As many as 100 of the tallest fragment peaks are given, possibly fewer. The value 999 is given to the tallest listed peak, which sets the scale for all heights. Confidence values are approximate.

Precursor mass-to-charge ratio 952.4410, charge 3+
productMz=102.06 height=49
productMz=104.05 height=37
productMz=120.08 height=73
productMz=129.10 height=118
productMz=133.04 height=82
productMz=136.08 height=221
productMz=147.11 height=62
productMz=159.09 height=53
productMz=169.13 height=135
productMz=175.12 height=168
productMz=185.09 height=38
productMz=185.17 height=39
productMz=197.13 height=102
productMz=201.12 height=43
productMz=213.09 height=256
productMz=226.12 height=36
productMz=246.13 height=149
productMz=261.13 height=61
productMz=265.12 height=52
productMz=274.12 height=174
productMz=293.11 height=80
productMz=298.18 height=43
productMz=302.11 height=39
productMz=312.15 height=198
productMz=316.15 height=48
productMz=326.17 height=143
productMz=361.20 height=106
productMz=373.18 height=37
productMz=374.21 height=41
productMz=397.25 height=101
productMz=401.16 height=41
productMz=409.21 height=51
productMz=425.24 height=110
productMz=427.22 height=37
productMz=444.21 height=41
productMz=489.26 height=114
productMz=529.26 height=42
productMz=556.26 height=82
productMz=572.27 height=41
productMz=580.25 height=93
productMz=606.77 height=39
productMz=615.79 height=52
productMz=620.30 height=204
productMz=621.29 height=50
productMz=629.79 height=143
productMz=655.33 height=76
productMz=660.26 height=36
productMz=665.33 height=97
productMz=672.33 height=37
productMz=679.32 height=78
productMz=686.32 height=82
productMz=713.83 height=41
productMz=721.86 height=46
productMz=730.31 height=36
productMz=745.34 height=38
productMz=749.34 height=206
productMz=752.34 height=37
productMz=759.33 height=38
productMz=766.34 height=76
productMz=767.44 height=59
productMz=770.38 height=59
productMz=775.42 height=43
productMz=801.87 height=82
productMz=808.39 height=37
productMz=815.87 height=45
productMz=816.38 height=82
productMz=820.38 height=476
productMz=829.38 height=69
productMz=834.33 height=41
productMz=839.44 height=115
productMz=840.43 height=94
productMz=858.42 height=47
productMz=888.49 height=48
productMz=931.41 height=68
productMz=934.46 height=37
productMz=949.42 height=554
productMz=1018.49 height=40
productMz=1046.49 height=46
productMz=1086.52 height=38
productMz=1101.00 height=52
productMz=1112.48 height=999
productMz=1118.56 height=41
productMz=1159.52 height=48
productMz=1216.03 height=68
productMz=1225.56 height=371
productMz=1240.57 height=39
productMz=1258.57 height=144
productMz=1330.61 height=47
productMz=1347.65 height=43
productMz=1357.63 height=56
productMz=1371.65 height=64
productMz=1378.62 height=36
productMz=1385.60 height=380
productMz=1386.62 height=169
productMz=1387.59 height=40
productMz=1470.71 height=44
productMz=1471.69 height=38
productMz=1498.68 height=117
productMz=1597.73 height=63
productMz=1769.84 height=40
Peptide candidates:
#1 VPDITEC[Propionamide]KEGDVLC[Carbamidomethyl]IYEAEMQWR [0.90]
Mods: propionamide on C7 and carbamidomethylation on C14 | Chemical formula: C123H191N31O41S3 | Bond coverage: 20 of 22 | Precursor neutral mass: 2854.301 Da | Residues the ladder does not order: T5-E6, K8-E9
Ions assigned: [(102.06, "imm(E)"), (104.05, "imm(M)"), (133.04, "imm(C(cam))"), (136.08, "imm(Y)"), (159.09, "imm(W)"), (169.13, "a2"), (175.12, "y1"), (185.09, "internal PD-CO"), (197.13, "b2"), (213.09, "internal PD"), (246.13, "internal LC[Carbamidomethyl]-CO"), (265.12, "internal YE-CO"), (274.12, "internal LC[Carbamidomethyl]"), (293.11, "internal YE"), (312.15, "b3"), (326.17, "internal PDI"), (361.20, "y2"), (397.25, "a4"), (401.16, "internal EGDV"), (425.24, "b4"), (427.22, "internal PDIT"), (489.26, "y3"), (556.26, "internal PDITE"), (572.27, "b10++"), (620.30, "y4"), (629.79, "b11++"), (655.33, "b6"), (679.32, "b12++"), (730.31, "internal PDITEC[Propionamide]"), (749.34, "y5"), (815.87, "b14++"), (816.38, "b14++ iso1"), (820.38, "y6"), (829.38, "b7"), (931.41, "y7-H2O"), (949.42, "y7"), (1086.52, "b9"), (1101.00, "y17++"), (1112.48, "y8"), (1216.03, "y19++"), (1225.56, "y9"), (1258.57, "b11"), (1357.63, "b12"), (1378.62, "y22++"), (1385.60, "y10"), (1470.71, "b13"), (1498.68, "y11"), (1597.73, "y12")]

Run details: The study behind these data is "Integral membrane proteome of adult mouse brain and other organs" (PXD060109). Species sampled: Mus musculus. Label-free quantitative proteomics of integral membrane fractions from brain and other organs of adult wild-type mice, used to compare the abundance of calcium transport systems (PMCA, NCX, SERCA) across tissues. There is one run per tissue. Sample conditions: genotype: wild type; material: heart; extract: integral membrane fraction (carbonate-extracted); time: adult. The protein sample was treated with trypsin for digestion.